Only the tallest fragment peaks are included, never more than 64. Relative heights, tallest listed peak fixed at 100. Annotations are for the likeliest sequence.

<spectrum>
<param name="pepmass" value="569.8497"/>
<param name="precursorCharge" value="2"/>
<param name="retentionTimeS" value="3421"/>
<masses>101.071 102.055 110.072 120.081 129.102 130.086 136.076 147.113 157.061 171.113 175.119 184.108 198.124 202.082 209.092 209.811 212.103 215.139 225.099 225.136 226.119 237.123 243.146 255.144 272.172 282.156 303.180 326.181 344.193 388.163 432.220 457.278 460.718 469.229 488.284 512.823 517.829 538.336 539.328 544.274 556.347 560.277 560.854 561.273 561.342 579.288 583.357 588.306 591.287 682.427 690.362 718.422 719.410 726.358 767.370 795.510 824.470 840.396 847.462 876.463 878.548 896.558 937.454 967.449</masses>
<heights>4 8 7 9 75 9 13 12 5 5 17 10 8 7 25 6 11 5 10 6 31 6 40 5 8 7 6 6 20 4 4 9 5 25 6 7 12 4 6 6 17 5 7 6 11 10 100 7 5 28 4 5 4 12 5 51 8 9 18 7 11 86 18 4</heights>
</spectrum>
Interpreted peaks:
mz,ion
175.119,y1 +R
272.172,y2 +P
583.357,y5 +PTI
682.427,y6 +V
795.510,y7 +L
896.558,y8 +T
243.146,b2 +NK
344.193,b3 +T
457.278,b4 +L
556.347,b5 +V
255.144,y2-NH3
878.548,y8-H2O
225.136,b2-H2O
226.119,b2-NH3
326.181,b3-H2O
538.336,b5-H2O
561.342,p-NH3++
215.139,internal-TL
Interpretation: NKTLVPTIPR (prob. 99%)
Elemental formula: C51H91N15O14 | Error: -1.9 ppm | From protein: Serine/threonine-protein kinase ULK1 (ULK1, O75385) | Position in protein: 236-245 | Neutral mass: 1137.685 Da | Order not fixed by the main ion series: N1-K2, P6-I8

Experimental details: Sample: Homo sapiens. The sample: material: cultured breast cancer cells. The enzyme used for digestion was trypsin. Fragmentation used: HCD.